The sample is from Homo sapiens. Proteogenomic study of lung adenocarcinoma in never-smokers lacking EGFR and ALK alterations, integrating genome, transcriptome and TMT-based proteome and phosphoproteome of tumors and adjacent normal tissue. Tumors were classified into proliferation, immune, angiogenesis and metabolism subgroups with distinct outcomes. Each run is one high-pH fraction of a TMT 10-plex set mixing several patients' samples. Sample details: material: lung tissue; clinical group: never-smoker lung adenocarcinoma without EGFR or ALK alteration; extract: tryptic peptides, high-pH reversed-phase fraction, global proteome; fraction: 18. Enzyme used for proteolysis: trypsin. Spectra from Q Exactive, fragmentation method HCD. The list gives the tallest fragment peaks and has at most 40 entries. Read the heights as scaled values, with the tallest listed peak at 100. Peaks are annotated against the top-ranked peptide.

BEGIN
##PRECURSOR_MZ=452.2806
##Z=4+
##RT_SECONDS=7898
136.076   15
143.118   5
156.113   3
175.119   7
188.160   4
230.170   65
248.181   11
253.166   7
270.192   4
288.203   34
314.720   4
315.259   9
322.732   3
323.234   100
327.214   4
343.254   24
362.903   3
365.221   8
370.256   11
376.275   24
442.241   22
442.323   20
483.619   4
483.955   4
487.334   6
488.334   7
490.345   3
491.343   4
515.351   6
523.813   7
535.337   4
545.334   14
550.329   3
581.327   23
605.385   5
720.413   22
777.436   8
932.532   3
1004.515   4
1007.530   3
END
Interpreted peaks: [(323.234, "y3++"), (230.170, "tag ion"), (376.275, "y1"), (343.254, "b1"), (581.327, "b8++"), (720.413, "b4"), (442.241, "int(DGIR)"), (442.323, "b2"), (136.076, "Imm-Y"), (315.259, "a1"), (777.436, "b5"), (523.813, "b7++"), (515.351, "y2-NH3"), (605.385, "b3"), (327.214, "int(GIR)"), (270.192, "int(IR)"), (314.720, "y3-NH3++"), (535.337, "y7-NH3++"), (362.903, "y7+++")]
Putative peptide: (tmt)-LVYDGIRDIRK(tmt) (0.99)
Modifications: a TMT 6/10/11-plex tag on the N-terminus and a TMT 6/10/11-plex tag on K11
Precursor error: +0.2 ppm
Matched intensity: 71%
Backbone bonds with an ion: 8 of 10
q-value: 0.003
Source protein: Catenin alpha-1 (CTNNA1, P35221)
Protein positions: 617-627
Observed mass: 1805.093 Da